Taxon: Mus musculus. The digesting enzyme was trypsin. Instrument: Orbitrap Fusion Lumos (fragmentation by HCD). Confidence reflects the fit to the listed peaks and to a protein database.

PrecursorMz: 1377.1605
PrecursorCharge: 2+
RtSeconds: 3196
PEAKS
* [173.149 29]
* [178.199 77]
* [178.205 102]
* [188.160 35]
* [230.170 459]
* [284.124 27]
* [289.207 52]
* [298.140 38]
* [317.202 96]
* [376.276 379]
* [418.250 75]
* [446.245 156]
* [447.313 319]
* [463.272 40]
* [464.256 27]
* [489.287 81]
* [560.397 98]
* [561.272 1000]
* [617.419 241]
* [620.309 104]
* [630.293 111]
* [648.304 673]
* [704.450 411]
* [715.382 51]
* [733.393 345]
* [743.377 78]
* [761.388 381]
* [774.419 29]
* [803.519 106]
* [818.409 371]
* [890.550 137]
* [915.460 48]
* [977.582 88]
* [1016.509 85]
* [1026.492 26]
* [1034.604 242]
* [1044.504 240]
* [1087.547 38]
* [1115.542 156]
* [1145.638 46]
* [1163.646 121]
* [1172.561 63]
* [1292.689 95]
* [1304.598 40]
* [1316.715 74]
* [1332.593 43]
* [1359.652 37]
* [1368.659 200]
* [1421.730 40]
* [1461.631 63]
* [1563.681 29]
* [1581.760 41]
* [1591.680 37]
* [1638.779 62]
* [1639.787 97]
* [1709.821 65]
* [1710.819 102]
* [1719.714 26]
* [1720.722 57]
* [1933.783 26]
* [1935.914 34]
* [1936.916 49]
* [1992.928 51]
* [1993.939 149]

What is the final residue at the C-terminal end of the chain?
Lysine (K)

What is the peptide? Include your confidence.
{"[TMT6plex]-SEDSIGPEAGC[Carbamidomethyl]EEEGSSVSGLAK[TMT6plex]": "99%"}

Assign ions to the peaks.
561.272 b3; 648.304 b4; 230.170 cleaved tag; 704.450 y5; 761.388 b5; 376.276 y1; 818.409 b6; 733.393 a5; 447.313 y2; 1034.604 y9; 617.419 y4; 1044.504 b8; 1368.659 precursor-NH3 2+; 446.245 b2; 1115.542 b9; 890.550 y7; 1163.646 y10; 630.293 b4-H2O; 803.519 y6; 620.309 a4; 1710.819 y15 M+1; 560.397 y3; 1639.787 y14 M+1; 317.202 b1; 1292.689 y11; 977.582 y8; 1016.509 a8; 743.377 b5-H2O; 418.250 a2; 1709.821 y15; 1172.561 b10; 1461.631 b12; 1638.779 y14; 289.207 a1; 1992.928 y18; 1936.916 y17 M+1; 915.460 b7; 1145.638 y10-H2O; 1332.593 b11; 1581.760 y13; 1421.730 y12; 1304.598 a11; 298.140 int PEA; 1087.547 a9; 1935.914 y17; 284.124 int GPE; 1026.492 b8-H2O; 1719.714 b14